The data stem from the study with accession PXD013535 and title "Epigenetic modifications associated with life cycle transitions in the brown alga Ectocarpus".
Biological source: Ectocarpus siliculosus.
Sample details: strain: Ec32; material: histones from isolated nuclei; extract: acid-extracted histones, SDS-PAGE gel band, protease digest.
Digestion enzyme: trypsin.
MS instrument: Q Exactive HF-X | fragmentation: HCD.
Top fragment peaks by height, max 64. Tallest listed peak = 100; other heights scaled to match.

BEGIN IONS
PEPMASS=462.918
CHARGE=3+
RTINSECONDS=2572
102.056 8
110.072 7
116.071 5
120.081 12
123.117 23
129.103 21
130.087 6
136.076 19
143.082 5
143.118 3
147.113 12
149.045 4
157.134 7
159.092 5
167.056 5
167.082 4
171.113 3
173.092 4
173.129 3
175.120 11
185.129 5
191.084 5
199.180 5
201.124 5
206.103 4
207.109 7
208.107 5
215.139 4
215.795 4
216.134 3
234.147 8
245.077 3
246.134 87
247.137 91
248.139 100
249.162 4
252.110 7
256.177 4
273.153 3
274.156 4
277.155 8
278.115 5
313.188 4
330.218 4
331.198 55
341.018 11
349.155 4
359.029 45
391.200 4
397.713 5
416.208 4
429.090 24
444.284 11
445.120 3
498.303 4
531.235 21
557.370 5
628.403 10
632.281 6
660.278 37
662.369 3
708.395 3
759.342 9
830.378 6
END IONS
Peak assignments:
ion	m/z
y1 +K	147.11
y2 +S	234.15
y3 +P	331.20
y4 +I	444.28
y5 +I	557.37
y6 +A	628.40
b2 +RV	256.18
b3 +C(+57.02)	416.21
b4 +D	531.24
b5 +E	660.28
b6 +V	759.34
b7 +A	830.38
y1-H2O	129.10
y1-NH3	130.09
y2-H2O	216.13
y3-H2O	313.19
a5	632.28
imm E	102.06
Sequence: RVC(+57.02)DEVAIIPSK
Estimated confidence: very high, 99%
Mods: carbamidomethylation on C3
Molecular formula: C59H103N17O19S
From protein: 40S ribosomal protein S17 (Esi_0035_0049, D7FYT5)
Location: 32-43
Observed mass: 1385.732 Da
Residues whose order the peaks leave open: R1-V2